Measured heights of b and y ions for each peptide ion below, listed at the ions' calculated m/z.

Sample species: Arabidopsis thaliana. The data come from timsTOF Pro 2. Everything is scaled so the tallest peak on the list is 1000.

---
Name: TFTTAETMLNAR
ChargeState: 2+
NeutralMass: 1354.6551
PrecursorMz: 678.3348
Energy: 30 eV
data:
  522.2559: 630  # b5
  604.3235: 874  # y5
  705.3712: 731  # y6
  834.4138: 1000  # y7
  905.4509: 639  # y8
  996.4706: 933  # b9
  1006.4986: 487  # y9
  1107.5463: 546  # y10

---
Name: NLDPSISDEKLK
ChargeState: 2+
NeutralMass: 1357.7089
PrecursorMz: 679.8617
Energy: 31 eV
data:
  228.1343: 739  # b2
  343.1612: 1000  # b3
  517.3344: 667  # y4
  719.3934: 594  # y6
  1016.5623: 655  # y9
  1131.5892: 388  # y10

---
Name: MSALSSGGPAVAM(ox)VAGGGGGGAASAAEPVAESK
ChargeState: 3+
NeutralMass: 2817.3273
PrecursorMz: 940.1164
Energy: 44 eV
data:
  434.2245: 1000  # y4
  490.2330: 844  # b5
  630.3457: 801  # y6
  830.4254: 526  # y8
  901.4625: 362  # y9
  930.9415: 957  # y22^2
  1059.5317: 638  # y11
  1301.6332: 552  # y15